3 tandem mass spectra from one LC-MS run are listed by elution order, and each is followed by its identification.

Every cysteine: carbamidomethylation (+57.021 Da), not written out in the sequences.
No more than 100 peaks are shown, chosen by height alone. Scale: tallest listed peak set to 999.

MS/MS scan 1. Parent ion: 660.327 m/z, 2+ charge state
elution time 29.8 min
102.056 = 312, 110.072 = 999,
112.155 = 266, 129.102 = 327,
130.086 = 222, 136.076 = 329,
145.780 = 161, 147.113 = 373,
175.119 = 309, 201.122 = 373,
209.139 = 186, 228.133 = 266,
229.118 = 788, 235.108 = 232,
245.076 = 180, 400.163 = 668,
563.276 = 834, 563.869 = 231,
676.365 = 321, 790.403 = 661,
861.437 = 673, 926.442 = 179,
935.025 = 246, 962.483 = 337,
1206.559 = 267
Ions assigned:
m/z 175.119: y1 +R
m/z 563.276: y5
m/z 676.365: y6 +L
m/z 790.403: y7 +N
m/z 861.437: y8 +A
m/z 962.483: y9 +T
m/z 1206.559: y11 +DE
m/z 229.118: b2 +LD
m/z 201.122: a2
m/z 228.133: int. NL
m/z 245.076: int. DE
m/z 102.056: imm E
Peptide matches:
#1 LDETANLSETAR, probability 99%
Modifications: none; Explained intensity: 55%

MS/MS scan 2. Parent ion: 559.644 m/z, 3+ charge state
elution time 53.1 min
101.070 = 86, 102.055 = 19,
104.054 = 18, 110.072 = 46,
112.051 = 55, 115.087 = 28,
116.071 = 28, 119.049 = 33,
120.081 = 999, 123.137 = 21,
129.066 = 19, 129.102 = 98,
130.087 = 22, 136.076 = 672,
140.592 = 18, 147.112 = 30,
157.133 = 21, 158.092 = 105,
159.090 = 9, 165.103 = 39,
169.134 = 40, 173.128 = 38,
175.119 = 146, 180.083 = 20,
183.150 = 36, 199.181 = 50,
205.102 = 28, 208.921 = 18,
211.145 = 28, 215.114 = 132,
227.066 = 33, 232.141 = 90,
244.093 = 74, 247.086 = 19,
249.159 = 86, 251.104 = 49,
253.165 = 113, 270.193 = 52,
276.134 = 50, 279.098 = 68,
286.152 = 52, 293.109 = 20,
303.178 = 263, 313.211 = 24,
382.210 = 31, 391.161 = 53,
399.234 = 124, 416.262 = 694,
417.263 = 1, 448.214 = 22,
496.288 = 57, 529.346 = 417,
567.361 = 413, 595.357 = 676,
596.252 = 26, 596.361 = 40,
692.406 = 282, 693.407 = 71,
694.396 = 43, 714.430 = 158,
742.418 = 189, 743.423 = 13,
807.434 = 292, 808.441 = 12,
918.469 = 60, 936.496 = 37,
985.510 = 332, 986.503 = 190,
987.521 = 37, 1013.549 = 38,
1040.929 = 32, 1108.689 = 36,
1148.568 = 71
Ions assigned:
m/z 175.119: y1 +R
m/z 232.141: y2 +G
m/z 303.178: y3 +A
m/z 416.262: y4 +L
m/z 529.346: y5 +I
m/z 692.406: y6 +Y
m/z 807.434: y7 +D
m/z 270.193: b2 +LR
m/z 399.234: b3 +E
m/z 496.288: b4 +P
m/z 595.357: b5 +V
m/z 742.418: b6 +F
m/z 985.510: b8 +QD
m/z 1148.568: b9 +Y
m/z 158.092: y1-17
m/z 215.114: y2-17
m/z 286.152: y3-17
m/z 918.469: y8-17
m/z 253.165: b2-17
m/z 382.210: b3-17
m/z 567.361: a5
m/z 714.430: a6
m/z 129.066: int. AG
m/z 244.093: int. QD
m/z 251.104: int. DY-28
m/z 276.134: int. FQ
m/z 279.098: int. DY
m/z 391.161: int. FQD
m/z 101.070: imm Q
m/z 102.055: imm E
m/z 120.081: imm F
m/z 136.076: imm Y
m/z 417.263: y4 isotope
m/z 596.361: b5 isotope
m/z 693.407: y6 isotope
m/z 743.423: b6 isotope
m/z 808.441: y7 isotope
Peptide matches:
#1 LREPVFQDYILAGR, probability 99%
Modifications: none; Explained intensity: 84%

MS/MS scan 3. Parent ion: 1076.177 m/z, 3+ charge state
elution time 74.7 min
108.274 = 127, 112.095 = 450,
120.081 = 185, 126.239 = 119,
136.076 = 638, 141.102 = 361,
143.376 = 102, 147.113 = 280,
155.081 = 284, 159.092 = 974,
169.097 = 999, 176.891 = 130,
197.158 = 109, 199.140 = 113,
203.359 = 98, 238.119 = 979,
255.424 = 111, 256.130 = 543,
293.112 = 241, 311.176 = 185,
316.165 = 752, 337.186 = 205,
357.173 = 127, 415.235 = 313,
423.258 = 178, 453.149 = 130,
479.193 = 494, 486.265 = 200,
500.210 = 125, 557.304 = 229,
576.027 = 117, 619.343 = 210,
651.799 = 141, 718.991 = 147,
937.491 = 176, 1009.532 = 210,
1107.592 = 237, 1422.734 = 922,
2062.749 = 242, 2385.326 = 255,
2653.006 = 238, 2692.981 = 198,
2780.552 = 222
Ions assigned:
m/z 147.113: y1 +K
m/z 423.258: y3 +LY
m/z 937.491: y8
m/z 1107.592: y10 +VA
m/z 1422.734: y13 +PAF
m/z 293.112: b2 +EY
m/z 479.193: b3 +W
m/z 238.119: int. PGT-18
m/z 256.130: int. PGT
m/z 316.165: int. PAF
m/z 357.173: int. IQD
m/z 415.235: int. VPAF
m/z 486.265: int. PAFVA
m/z 557.304: int. PAFVAA
m/z 120.081: imm F
m/z 136.076: imm Y
m/z 159.092: imm W
Peptide matches:
#1 EYWIQDYCYEPGTVPAFVAAQDTVLYK, probability 90%
Modifications: only the fixed ones; Explained intensity: 57%

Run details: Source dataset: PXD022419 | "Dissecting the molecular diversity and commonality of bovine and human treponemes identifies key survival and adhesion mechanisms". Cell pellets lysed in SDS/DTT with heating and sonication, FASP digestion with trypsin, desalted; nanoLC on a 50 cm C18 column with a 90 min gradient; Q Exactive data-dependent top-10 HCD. The sample: organism: Treponema pedis; material: cell pellet. Cleavage enzyme: trypsin. What were the spectra measured on? Q Exactive.